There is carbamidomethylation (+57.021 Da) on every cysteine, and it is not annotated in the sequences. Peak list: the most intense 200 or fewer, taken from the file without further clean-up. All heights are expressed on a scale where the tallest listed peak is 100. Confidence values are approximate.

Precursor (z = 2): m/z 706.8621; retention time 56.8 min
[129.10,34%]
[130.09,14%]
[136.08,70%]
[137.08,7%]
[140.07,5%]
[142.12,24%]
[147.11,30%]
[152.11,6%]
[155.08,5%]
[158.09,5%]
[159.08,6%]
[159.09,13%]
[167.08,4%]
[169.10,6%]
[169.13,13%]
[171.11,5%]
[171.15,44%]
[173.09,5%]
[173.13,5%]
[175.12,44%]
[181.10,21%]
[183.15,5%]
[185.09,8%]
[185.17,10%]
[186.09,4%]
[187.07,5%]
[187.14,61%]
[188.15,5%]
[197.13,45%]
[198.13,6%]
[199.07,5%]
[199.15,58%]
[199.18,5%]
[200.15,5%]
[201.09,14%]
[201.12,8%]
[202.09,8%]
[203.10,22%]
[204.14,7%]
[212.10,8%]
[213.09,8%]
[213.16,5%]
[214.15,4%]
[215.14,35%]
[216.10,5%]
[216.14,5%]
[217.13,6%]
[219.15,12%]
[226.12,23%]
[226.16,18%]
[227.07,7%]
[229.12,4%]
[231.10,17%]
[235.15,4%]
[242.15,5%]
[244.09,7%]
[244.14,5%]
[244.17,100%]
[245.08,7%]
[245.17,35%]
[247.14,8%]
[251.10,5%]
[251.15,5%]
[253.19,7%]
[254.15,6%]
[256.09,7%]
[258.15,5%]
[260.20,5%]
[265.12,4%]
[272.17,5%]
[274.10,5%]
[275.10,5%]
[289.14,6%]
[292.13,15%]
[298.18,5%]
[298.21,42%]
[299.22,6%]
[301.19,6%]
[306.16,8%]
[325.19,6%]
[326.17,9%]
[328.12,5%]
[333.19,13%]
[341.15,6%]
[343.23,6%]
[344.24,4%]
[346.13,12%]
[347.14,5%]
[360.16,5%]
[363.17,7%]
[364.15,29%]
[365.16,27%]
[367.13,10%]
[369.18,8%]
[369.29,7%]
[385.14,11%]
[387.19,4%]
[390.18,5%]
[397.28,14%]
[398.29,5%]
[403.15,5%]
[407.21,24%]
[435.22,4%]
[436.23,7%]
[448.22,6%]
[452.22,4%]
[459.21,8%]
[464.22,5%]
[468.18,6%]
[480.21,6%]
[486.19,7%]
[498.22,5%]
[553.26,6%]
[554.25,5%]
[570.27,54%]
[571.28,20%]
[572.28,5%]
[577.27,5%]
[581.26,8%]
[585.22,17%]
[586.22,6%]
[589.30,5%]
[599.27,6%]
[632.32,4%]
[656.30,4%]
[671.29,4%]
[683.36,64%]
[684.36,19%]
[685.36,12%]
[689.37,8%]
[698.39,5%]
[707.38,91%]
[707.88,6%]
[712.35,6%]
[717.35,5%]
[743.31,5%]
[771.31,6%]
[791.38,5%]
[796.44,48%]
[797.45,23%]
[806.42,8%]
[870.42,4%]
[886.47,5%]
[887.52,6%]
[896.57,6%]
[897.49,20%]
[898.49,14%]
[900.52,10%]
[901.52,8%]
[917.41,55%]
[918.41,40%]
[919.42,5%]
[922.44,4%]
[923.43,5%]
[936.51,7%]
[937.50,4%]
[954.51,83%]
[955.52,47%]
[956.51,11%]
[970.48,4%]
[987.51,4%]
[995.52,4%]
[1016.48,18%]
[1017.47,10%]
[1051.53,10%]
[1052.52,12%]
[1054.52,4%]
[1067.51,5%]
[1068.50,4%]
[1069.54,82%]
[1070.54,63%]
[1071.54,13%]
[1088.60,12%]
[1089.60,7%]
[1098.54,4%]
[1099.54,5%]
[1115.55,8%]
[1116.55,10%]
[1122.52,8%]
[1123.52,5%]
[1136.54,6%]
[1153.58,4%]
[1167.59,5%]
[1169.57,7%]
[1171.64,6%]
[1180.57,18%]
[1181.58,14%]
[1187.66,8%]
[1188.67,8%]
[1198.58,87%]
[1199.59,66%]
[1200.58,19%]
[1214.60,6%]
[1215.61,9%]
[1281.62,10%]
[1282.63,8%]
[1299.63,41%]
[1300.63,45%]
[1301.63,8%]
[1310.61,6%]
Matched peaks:
1198.58,y10
954.51,y8
1069.54,y9
136.08,immonium Y
1199.59,y10 iso1
683.36,y5
1070.54,y9 iso1
187.14,a2
570.27,y4
796.44,y6
955.52,y8 iso1
1300.63,y11 iso1
197.13,b2-H2O
175.12,y1
1299.63,y11
215.14,b2
407.21,y3
797.45,y6 iso1
203.10,int TE-CO
571.28,y4 iso1
897.49,y7
684.36,y5 iso1
1180.57,y10-H2O
231.10,int TE
1181.58,y10-H2O iso1
898.49,y7 iso1
1071.54,y9 iso2
1052.52,y9-NH3
685.36,y5 iso2
1051.53,y9-H2O
1281.62,y11-H2O
326.17,b3-H2O
306.16,y2
1282.63,y11-H2O iso1
213.09,int TE-H2O
1301.63,y11 iso2
459.21,b4
137.08,immonium Y iso1
256.09,int DGT-H2O
936.51,y8-H2O
227.07,int ED-H2O
245.08,int ED
712.35,b7-H2O
599.27,b6-H2O
198.13,b2-H2O iso1
159.08,int GT
289.14,y2-NH3
188.15,a2 iso1
403.15,int TEDG
498.22,b5-H2O
216.14,b2 iso1
274.10,int DGT
390.18,y3-NH3
158.09,y1-NH3
937.50,y8-H2O iso1
265.12,int YT
387.19,int DGTL
Likeliest peptide: ITEDGTLLYTMR
Match probability: 99%
Other contenders: none close
PTMs: none | Formula: C61H101N15O21S | Theoretical neutral mass: 1411.7017 Da | Error: +5.6 ppm | Backbone bonds with an ion: 11 of 11 | Residues the ladder does not order: none

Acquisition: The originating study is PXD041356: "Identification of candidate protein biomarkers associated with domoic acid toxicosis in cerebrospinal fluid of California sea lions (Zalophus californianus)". This one is from Zalophus californianus. Recorded for this sample: material: cerebrospinal fluid; setting: stranded animals in rehabilitation, collected post-mortem. Proteins were cut into peptides with trypsin. Note that the instrument was Orbitrap Fusion Lumos.